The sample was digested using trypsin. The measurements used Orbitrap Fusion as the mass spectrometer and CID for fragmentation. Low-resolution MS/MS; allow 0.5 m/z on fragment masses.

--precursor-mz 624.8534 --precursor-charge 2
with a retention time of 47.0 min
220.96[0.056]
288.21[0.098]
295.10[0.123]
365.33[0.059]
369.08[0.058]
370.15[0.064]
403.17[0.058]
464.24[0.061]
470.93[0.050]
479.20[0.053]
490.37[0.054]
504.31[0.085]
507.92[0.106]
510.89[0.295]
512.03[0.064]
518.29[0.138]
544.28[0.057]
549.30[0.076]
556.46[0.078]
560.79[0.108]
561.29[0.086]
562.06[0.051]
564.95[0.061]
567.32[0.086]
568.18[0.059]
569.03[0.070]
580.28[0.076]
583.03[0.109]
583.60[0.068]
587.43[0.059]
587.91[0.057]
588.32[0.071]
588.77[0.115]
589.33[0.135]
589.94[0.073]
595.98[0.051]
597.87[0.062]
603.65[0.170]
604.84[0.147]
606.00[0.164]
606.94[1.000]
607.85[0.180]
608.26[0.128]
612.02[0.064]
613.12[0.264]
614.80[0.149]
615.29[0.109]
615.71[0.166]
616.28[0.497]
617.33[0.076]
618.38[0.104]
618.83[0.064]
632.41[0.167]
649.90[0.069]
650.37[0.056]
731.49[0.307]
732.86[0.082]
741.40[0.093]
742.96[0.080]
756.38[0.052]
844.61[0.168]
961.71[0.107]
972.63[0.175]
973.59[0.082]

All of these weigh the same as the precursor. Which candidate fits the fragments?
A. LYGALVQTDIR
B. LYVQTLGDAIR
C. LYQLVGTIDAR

LYGALVQTDIR, choice A. b and y ion matches: 11 for A, 6 for B and 8 for C.

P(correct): 99%
Peaks accounted for:
y2: 288.21
y3: 403.17
a5: 490.37
y4: 504.31
b5: 518.29
precursor-H2O^2: 616.28
y5: 632.41
y6: 731.49
y7: 844.61
b9: 961.71
y9: 972.63
y9 13C: 973.59